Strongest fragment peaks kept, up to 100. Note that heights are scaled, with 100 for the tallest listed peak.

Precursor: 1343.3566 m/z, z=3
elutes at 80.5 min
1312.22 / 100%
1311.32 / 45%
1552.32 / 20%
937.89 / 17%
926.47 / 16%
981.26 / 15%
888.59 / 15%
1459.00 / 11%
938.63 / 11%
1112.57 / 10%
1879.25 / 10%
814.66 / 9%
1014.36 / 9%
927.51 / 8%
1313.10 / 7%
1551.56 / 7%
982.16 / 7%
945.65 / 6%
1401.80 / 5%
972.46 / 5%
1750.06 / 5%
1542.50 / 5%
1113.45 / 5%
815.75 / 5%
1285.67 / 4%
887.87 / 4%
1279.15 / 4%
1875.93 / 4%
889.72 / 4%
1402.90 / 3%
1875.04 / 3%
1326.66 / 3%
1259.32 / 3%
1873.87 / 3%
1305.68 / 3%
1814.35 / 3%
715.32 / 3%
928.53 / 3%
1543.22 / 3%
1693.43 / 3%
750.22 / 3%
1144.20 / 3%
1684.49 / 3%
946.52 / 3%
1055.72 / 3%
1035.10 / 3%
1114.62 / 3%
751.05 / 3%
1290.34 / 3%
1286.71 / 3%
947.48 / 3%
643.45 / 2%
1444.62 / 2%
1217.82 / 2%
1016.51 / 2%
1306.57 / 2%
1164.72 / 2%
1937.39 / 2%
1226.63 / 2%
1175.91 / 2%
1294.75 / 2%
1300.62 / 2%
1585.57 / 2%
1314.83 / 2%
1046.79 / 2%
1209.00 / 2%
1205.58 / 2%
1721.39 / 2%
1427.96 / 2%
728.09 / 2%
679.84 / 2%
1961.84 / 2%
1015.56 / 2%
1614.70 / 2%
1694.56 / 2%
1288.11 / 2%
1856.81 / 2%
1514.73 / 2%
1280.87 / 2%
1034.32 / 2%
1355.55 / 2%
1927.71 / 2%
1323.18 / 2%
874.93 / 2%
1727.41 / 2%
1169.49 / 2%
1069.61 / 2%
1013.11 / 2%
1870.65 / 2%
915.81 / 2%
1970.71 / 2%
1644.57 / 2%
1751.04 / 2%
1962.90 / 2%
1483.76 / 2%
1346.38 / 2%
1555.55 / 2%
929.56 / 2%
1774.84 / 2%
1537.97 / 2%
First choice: no peptide assigned
Observed mass: 4027.048 Da

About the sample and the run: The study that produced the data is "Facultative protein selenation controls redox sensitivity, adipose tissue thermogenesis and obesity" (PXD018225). Taxonomy: Mus musculus. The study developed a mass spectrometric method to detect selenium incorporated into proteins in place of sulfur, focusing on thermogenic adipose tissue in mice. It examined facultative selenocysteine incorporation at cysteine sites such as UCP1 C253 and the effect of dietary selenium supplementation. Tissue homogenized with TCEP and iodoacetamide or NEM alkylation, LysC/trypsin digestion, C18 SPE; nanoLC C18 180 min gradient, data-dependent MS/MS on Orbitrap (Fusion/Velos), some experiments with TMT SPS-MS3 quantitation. Peptides were produced with trypsin as the protease. MS2 spectra: CID, acquired on LTQ Orbitrap Velos. Fragment m/z values are accurate only to about 0.5.